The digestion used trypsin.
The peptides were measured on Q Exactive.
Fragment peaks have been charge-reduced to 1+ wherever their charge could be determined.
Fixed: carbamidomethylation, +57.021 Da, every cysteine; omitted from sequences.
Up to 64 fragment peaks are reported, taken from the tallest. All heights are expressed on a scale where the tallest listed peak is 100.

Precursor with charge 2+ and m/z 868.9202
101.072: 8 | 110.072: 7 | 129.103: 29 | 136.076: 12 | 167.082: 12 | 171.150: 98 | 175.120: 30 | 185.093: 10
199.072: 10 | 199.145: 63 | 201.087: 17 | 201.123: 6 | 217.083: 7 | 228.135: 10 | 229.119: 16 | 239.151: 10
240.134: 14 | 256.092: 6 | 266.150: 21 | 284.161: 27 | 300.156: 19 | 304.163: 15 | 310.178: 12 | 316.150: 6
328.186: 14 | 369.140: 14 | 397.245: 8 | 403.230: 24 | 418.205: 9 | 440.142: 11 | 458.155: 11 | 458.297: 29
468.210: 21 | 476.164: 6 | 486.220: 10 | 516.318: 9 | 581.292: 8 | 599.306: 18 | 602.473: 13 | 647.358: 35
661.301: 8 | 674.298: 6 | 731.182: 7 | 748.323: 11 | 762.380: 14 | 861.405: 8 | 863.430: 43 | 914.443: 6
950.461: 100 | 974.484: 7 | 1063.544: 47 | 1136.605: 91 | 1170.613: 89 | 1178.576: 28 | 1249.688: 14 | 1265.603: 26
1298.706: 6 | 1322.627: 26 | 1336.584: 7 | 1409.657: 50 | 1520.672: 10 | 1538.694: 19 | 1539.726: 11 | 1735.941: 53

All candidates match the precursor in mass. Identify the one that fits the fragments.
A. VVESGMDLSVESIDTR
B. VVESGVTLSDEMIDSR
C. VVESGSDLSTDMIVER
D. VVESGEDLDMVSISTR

Answer: C
Matched b and y ions stand at 7 for A, 7 for B, 17 for C and 7 for D.

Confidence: confident
Peak annotations:
- 950.461: y_8
- 171.150: a_2
- 199.145: b_2
- 1409.657: y_13
- 1063.544: y_9
- 863.430: y_7
- 647.358: y_5
- 175.120: y_1
- 1178.576: y_10
- 1322.627: y_12
- 1265.603: y_11
- 403.230: y_3
- 1538.694: y_14
- 229.119: internal-VE
- 304.163: y_2
- 762.380: y_6
- 328.186: b_3
- 310.178: b_3-H2O
- 1520.672: y_14-H2O
- 199.072: internal-ES-H2O
- 516.318: y_4
- 217.083: internal-ES
- 201.123: internal-LS
- 316.150: internal-VES
- 674.298: b_7